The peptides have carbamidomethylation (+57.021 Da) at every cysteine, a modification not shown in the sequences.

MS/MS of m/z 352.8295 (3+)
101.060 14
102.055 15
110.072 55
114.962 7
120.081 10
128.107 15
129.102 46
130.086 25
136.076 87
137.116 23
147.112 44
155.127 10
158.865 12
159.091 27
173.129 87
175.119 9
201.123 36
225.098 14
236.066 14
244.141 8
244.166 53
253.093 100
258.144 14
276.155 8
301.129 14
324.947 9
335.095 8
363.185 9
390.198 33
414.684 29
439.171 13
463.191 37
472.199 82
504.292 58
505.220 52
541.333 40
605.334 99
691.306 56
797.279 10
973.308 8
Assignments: 472.199 -> y7²⁺, 691.306 -> y5, 110.072 -> immonium H, 505.220 -> y4, 129.102 -> y1-H2O, 147.112 -> y1, 463.191 -> y7-H2O²⁺, 201.123 -> a2, 390.198 -> y3, 414.684 -> y6²⁺, 159.091 -> immonium W, 130.086 -> y1-NH3, 102.055 -> immonium E, 258.144 -> y2-H2O, 439.171 -> internal DHW, 276.155 -> y2
Leading candidate: IDHWN[Deamidated]NEK - probable or IDHWNN[Deamidated]EK - outside chance
The fragments leave the site open.
Mods: deamidation on N5 | Matched intensity: 44% | Source protein: Tumor protein p63-regulated gene 1 protein (TPRG1, Q6ZUI0) | Residues: 102-109 | Precursor neutral mass: 1055.467 Da | Order not fixed by the main ion series: none

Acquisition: The sample under study is from Homo sapiens. Digested with trypsin. Fragmentation was carried out by HCD.